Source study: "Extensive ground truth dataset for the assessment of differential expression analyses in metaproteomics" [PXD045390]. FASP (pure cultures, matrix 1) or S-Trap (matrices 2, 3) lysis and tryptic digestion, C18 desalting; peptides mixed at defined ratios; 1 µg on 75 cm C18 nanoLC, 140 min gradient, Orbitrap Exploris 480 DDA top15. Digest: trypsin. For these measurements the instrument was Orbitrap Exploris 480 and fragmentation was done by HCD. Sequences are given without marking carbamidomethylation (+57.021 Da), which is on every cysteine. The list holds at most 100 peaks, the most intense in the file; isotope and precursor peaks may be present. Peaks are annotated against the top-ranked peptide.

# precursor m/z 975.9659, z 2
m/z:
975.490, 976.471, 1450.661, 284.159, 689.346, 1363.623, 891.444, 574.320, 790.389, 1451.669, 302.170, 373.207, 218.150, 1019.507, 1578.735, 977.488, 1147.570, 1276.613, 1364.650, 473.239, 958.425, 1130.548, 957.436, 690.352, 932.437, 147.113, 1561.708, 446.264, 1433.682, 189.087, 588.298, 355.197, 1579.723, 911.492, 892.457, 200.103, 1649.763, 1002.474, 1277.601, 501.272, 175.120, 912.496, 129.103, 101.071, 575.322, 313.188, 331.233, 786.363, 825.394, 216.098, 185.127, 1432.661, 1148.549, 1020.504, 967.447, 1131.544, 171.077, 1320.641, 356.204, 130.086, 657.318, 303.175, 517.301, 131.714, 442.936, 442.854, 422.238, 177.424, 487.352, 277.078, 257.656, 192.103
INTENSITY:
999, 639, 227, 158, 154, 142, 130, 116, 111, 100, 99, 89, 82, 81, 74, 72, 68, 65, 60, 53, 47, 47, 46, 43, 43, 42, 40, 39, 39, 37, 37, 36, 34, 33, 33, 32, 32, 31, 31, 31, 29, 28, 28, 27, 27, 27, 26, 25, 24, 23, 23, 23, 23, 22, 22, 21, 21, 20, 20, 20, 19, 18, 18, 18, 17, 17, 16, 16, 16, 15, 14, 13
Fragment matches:
ion	m/z
y14	1450.661
b3-H2O	284.159
y7	689.346
y13	1363.623
y9	891.444
y6	574.320
y8	790.389
y14 isotope	1451.669
b3	302.170
b4	373.207
y2	218.150
y10	1019.507
y15	1578.735
y11	1147.570
y12	1276.613
y11-NH3	1130.548
y7 isotope	690.352
b9	932.437
y1	147.113
y15-NH3	1561.708
y4	446.264
b2	189.087
b6	588.298
b4-H2O	355.197
int(AQ)	200.103
y16	1649.763
y10-NH3	1002.474
b5	501.272
y1-H2O	129.103
immonium Q	101.071
y6 isotope	575.322
int(LAQ)	313.188
y3	331.233
b8-H2O	786.363
y16(2+)	825.394
int(QS)	216.098
int(LA)	185.127
y14-H2O	1432.661
y10 isotope	1020.504
p-NH3(2+)	967.447
y11-NH3 isotope	1131.544
b2-H2O	171.077
y1-NH3	130.086
b7-H2O	657.318
b3 isotope	303.175
y5	517.301
Interpretation: STLAQSSEQQTTN(deam)GADIAK
ID confidence: 99%
Alternatives: none
PTMs: deamidation on N13; Molecular formula: C78H131N23O35; Calculated monoisotopic mass: 1949.9178 Da; Error: -0.3 ppm; Intensity explained: 53%; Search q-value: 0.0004; Measured neutral mass: 1949.917 Da